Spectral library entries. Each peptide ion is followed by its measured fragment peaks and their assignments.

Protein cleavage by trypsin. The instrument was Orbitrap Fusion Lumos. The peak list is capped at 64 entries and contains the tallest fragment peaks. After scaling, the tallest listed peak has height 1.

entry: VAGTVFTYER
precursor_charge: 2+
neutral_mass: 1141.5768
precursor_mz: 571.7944
m_z: [110.071,120.080,129.102,130.086,136.075,141.066,143.118,147.112,157.133,159.076,171.112,173.128,175.119,183.149,185.165,187.071,201.123,215.139,228.134,229.118,240.134,244.093,244.165,249.090,258.146,276.169,303.213,311.172,329.182,349.187,363.191,371.200,416.298,456.255,467.226,478.216,478.798,498.256,529.383,554.303,568.273,591.298,599.315,656.349,658.425,676.355,715.341,720.347,733.334,769.454,770.376,786.484,787.475,814.409,823.427,849.399,867.411,894.467,914.435,915.459,954.471,956.589,972.479,1043.516]
ab: [0.12,0.36,1.00,0.12,0.30,0.05,0.38,0.25,0.11,0.11,0.28,0.13,0.33,0.07,0.10,0.10,0.17,0.07,0.09,0.06,0.09,0.14,0.29,0.06,0.06,0.09,0.09,0.17,0.16,0.05,0.10,0.06,0.06,0.07,0.06,0.08,0.15,0.10,0.09,0.06,0.20,0.09,0.07,0.06,0.19,0.05,0.64,0.12,0.09,0.06,0.16,0.46,0.06,0.31,0.07,0.07,0.66,0.15,0.06,0.15,0.10,0.17,0.73,0.33]
ann: [null,"immonium F",null,null,"immonium Y","int GT-H2O","a2",null,null,"int GT","b2","int TV-CO","y1",null,null,null,"int TV",null,"b3",null,"int GTV-H2O",null,null,null,"int GTV",null,null,"b4-H2O","b4",null,null,null,null,null,"y3",null,null,null,null,null,"y4",null,null,null,null,null,"y5",null,null,null,null,null,null,"y6",null,null,null,null,null,"y7","y8-H2O",null,"y8","y9"]
Assignment confidence: near certain

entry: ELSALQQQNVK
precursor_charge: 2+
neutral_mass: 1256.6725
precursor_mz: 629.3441
m_z: [120.080,129.065,129.102,130.086,136.075,143.117,147.112,158.092,159.076,159.091,171.112,171.149,173.129,175.119,186.088,187.143,197.127,199.143,201.086,201.123,213.086,215.139,225.123,240.134,243.133,245.076,246.155,246.181,249.126,257.123,258.144,272.166,286.141,294.145,312.154,337.186,360.224,365.181,383.193,488.285,503.258,581.270,599.316,616.341,618.288,717.347,723.385,727.373,744.398,763.820,775.393,788.381,798.369,822.896,840.440,841.428,847.400,857.478,859.402,879.439,928.512,970.467,1015.551,1060.523]
ab: [0.30,0.09,1.00,0.23,0.53,0.10,0.35,0.13,0.11,0.10,0.12,0.26,0.11,0.30,0.09,0.12,0.18,0.11,0.09,0.14,0.10,0.69,0.09,0.09,0.19,0.10,0.09,0.11,0.11,0.09,0.11,0.13,0.09,0.10,0.20,0.10,0.16,0.15,0.22,0.10,0.13,0.10,0.16,0.26,0.10,0.13,0.13,0.27,0.40,0.09,0.32,0.18,0.10,0.23,0.13,0.17,0.08,0.35,0.09,0.19,0.15,0.15,0.45,0.38]
ann: [null,null,"y1-H2O","y1-NH3",null,null,"y1",null,null,null,null,null,null,null,null,null,null,null,null,null,null,"a2","b2-H2O",null,"b2",null,null,"y2",null,null,null,null,null,null,"b3-H2O",null,"y3",null,"b4-H2O","y4",null,null,"y5-NH3","y5",null,null,null,"y6-NH3","y6",null,null,null,null,null,null,null,null,"y7",null,null,"y8",null,"y9",null]
Assignment confidence: near certain